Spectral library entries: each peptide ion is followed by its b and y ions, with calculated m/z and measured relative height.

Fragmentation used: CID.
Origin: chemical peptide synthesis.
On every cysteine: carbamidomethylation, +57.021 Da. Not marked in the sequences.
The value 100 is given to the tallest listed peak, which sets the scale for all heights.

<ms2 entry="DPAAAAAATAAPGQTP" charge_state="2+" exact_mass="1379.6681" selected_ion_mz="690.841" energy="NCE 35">
<mz>882.432 499.251 570.288 811.394 639.310 1265.612 1265.648 740.357 742.373 1164.564 568.273 813.410 884.447 641.325 497.235 217.118 426.198 1026.521 355.161 955.484 979.484 284.124 1097.559 402.198 1036.506 345.177 213.087 1168.596</mz>
<rel_int>100 68 27 24 16 12 12 11 11 9 8 6 6 5 4 2 2 2 1 1 1 1 1 1 1 1 1 1</rel_int>
<annotation>"b11+" "y5+" "y6+" "b10+" "b8+" "b15+" "y15+" "b9+" "y8+" "b14+" "b7+" "y9+" "y10+" "y7+" "b6+" "y2+" "b5+" "y12+" "b4+" "y11+" "b12+" "b3+" "y13+" "y4+" "b13+" "y3+" "b2+" "y14+"</annotation>
</ms2>

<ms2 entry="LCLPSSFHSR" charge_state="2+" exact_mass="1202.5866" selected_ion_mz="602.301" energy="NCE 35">
<mz>817.395 930.479 274.122 465.743 387.206 545.759 546.278 399.210 720.342 942.450 409.201 262.151 515.245 805.391 633.310 571.291 484.259 1029.482 471.729 317.159 658.323 360.675 175.119 1090.510</mz>
<rel_int>100 29 25 21 15 12 12 5 5 4 3 3 2 2 2 2 2 1 1 1 1 1 1 1</rel_int>
<annotation>"y7+" "y8+" "b2+" "y8++" "b3+" "y9++" "y4+" "y3+" "y6+" "b8+" "y7++" "y2+" "b9++" "b7+" "y5+" "b5+" "b4+" "b9+" "b8++" "y5++" "b6+" "y6++" "y1+" "y9+"</annotation>
</ms2>

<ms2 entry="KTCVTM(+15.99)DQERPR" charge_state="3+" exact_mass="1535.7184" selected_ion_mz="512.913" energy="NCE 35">
<mz>704.819 654.295 343.191 574.280 524.746 852.359 474.222 681.811 214.640 490.712 685.374 633.284 272.172 230.150 489.249 428.273 400.704 590.297 1109.460 175.119 390.181 800.401 557.315 555.234 245.128 737.332 369.170 947.436 279.161</mz>
<rel_int>100 38 21 11 7 6 3 3 3 3 3 3 2 2 2 2 1 1 1 1 1 1 1 1 1 1 1 1 1</rel_int>
<annotation>"y11++" "y10++" "y5++" "y9++" "y8++" "b7+" "y7++" "b11++" "y3++" "b8++" "y5+" "b10++" "y2+" "b2+" "b4+" "y3+" "y6++" "b5+" "b9+" "y1+" "b3+" "y6+" "y4+" "b9++" "b4++" "b6+" "b6++" "y7+" "y4++"</annotation>
</ms2>

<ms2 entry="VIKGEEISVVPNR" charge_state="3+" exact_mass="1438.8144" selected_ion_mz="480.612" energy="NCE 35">
<mz>386.215 527.811 428.742 584.352 671.383 656.361 385.226 614.338 336.195 769.445 243.145 955.546 341.255 213.160 485.283 856.477 292.679 670.880 576.337 527.319 398.276 175.119 193.611 171.131 550.291 457.259 633.359 289.162 1054.614 784.468 264.163 145.085</mz>
<rel_int>100 80 24 19 14 14 14 13 13 13 11 10 10 8 8 7 7 5 5 5 4 3 3 3 3 2 2 2 1 1 1 1</rel_int>
<annotation>"y3+" "b10++" "b8++" "y5+" "y6+" "b6+" "b7++" "y11++" "y6++" "b7+" "y4++" "b9+" "b3+" "b2+" "y4+" "b8+" "y5++" "y12++" "b11++" "b5+" "b4+" "y1+" "y3++" "b3++" "y10++" "y8++" "b12++" "y2+" "b10+" "y7+" "b5++" "y2++"</annotation>
</ms2>

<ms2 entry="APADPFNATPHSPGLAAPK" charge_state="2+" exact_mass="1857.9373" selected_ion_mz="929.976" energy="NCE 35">
<mz>752.899 974.542 653.398 1075.589 810.412 1206.554 885.410 1615.786 740.430 1504.791 1146.627 845.931 1260.670 894.457 1119.522 713.325 877.489 808.397 784.362 1544.749 355.161 599.282 772.878 630.838 1473.712 386.240 315.203 704.373 1407.738 737.360 556.345 1690.855 1619.818 487.775 452.214 982.463 499.324 652.307 1303.607 573.817 560.265 1712.839 439.248 538.298 1787.907</mz>
<rel_int>100 67 19 19 17 14 13 11 11 11 10 8 7 7 6 6 6 6 5 5 4 3 3 3 2 2 2 1 1 1 1 1 1 1 1 1 1 1 1 1 1 1 1 1 1</rel_int>
<annotation>"y15++" "y10+" "y7+" "y11+" "y16++" "b12+" "b9+" "b17+" "y8+" "y15+" "y12+" "y17++" "y13+" "y18++" "b11+" "b7+" "y9+" "b17++" "b8+" "b16+" "b4+" "b6+" "b16++" "y13++" "b15+" "y4+" "y3+" "y14++" "y14+" "b15++" "y6+" "y17+" "y16+" "y10++" "b5+" "b10+" "y5+" "b13++" "b13+" "y12++" "b11++" "b18+" "y9++" "y11++" "y18+"</annotation>
</ms2>

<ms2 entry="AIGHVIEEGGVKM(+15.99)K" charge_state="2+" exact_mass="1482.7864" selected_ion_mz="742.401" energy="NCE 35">
<mz>1006.524 478.277 720.404 650.340 1062.558 1105.592 893.440 635.354 849.446 621.829 591.361 669.348 379.209 764.397 1190.653 294.148 706.882 422.243 963.489 578.333 906.468 553.300 1299.673 595.830 521.312 447.223 1337.688 1242.651 503.766 531.783 482.248 453.738 382.702 425.227 242.150</mz>
<rel_int>100 67 52 50 47 43 40 38 36 32 32 31 28 27 26 25 14 13 10 9 8 6 5 3 3 3 2 2 2 1 1 1 1 1 1</rel_int>
<annotation>"y9+" "b5+" "b7+" "y12++" "b11+" "y10+" "y8+" "y6+" "b8+" "y11++" "b6+" "b13++" "b4+" "y7+" "b12+" "y2+" "y13++" "y3+" "b10+" "y5+" "b9+" "y10++" "y12+" "b12++" "y4+" "y8++" "b13+" "y11+" "y9++" "b11++" "b10++" "b9++" "y7++" "b8++" "b3+"</annotation>
</ms2>

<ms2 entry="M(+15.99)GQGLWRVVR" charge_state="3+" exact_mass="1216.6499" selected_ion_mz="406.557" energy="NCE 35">
<mz>443.275 535.815 507.304 373.256 265.182 358.222 333.123 274.187 205.064 414.764 472.742 503.228 175.119 423.208 390.144 187.132 689.308 529.357 828.520 137.597 845.409</mz>
<rel_int>100 87 78 49 41 40 25 18 14 10 5 4 4 4 3 1 1 1 1 1 1</rel_int>
<annotation>"y7++" "y9++" "y8++" "y3+" "y4++" "y5++" "b3+" "y2+" "b2+" "y6++" "b8++" "b5+" "y1+" "b7++" "b4+" "y3++" "b6+" "y4+" "y6+" "y2++" "b7+"</annotation>
</ms2>

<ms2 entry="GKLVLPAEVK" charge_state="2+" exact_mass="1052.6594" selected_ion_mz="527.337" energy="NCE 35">
<mz>868.550 755.466 656.398 543.314 398.276 511.360 186.124 808.493 299.208 246.181 907.561 498.826 446.261 454.284 434.779 679.450 375.224 608.413 328.703 340.229 404.750 256.184 272.160 378.237</mz>
<rel_int>100 85 71 51 35 33 31 29 20 16 6 2 2 1 1 1 1 1 1 1 1 1 1 1</rel_int>
<annotation>"y8+" "y7+" "y6+" "y5+" "b4+" "b5+" "b2+" "b8+" "b3+" "y2+" "b9+" "y9++" "y4+" "b9++" "y8++" "b7+" "y3+" "b6+" "y6++" "b7++" "b8++" "b5++" "y5++" "y7++"</annotation>
</ms2>

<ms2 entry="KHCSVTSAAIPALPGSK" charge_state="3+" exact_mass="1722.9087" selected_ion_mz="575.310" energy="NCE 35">
<mz>528.269 669.393 471.727 335.200 462.779 924.551 1055.530 436.208 782.477 942.446 501.303 388.219 513.224 391.742 668.856 612.292 612.314 745.893 853.514 789.409 427.261 713.340 798.414 506.295 426.192 357.174 729.885 606.353 717.382 800.372 871.409 251.155 234.145 306.650 257.116 291.166 266.161 1011.583 1152.583 194.613 1112.631</mz>
<rel_int>100 53 19 19 8 8 6 5 4 4 3 3 3 3 2 2 2 2 2 2 2 1 1 1 1 1 1 1 1 1 1 1 1 1 1 1 1 1 1 1 1</rel_int>
<annotation>"b10++" "y7+" "b9++" "y7++" "y10++" "y10+" "b10+" "b8++" "y8+" "b9+" "y5+" "y4+" "b4+" "y8++" "b13++" "b5+" "b12++" "b15++" "y9+" "b16++" "y9++" "b6+" "y16++" "y11++" "b3+" "b6++" "y15++" "y13++" "b14++" "b7+" "b8+" "y5++" "y2+" "b5++" "b4++" "y3+" "b2+" "y11+" "b11+" "y4++" "y12+"</annotation>
</ms2>

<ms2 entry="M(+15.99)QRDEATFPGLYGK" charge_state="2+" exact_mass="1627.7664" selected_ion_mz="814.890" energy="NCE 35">
<mz>634.356 995.425 781.424 1262.583 677.344 741.373 367.198 547.229 953.509 747.309 848.357 537.303 1425.647 1082.552 1149.499 599.293 1197.579 575.253 1482.668 480.282 882.472 631.795 498.216 676.272 1092.478 432.202 1481.738 391.216 276.101 1353.680 477.258</mz>
<rel_int>100 97 49 32 32 20 19 19 18 18 17 17 17 16 12 11 10 10 10 7 7 7 7 6 5 5 4 3 2 2 2</rel_int>
<annotation>"y6+" "b8+" "y7+" "b11+" "y12++" "y13++" "y3+" "b4+" "y9+" "b6+" "b7+" "y5+" "b12+" "y10+" "b10+" "y11++" "y11+" "b10++" "b13+" "y4+" "y8+" "b11++" "b8++" "b5+" "b9+" "b3+" "y13+" "y7++" "b2+" "y12+" "y9++"</annotation>
</ms2>